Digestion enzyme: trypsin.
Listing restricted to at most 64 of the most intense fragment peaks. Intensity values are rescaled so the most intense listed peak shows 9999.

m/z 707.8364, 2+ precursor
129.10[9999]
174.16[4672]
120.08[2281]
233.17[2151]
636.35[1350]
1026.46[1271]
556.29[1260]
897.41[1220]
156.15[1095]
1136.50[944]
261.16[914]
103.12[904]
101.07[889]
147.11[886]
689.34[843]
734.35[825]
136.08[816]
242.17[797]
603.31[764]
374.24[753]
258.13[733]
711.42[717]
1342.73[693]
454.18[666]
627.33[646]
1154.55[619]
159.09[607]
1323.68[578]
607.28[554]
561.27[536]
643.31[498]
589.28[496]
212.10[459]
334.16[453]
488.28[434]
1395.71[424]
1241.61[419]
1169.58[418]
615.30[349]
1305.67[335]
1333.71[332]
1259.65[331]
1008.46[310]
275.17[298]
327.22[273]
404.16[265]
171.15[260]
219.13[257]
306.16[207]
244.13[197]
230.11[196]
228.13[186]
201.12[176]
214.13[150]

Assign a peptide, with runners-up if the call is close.
FLQEYMDNVQK [0.99]

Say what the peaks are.
101.07 Q immonium; 120.08 F immonium; 129.10 y(1)-H2O; 136.08 Y immonium; 147.11 y(1); 233.17 a(2); 261.16 b(2); 275.17 y(2); 374.24 y(3); 488.28 y(4); 603.31 y(5); 734.35 y(6); 897.41 y(7); 1008.46 y(8)-H2O; 1026.46 y(8); 1136.50 y(9)-H2O

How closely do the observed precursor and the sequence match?
m/z (calc) = 707.8372; error = -1.1 ppm.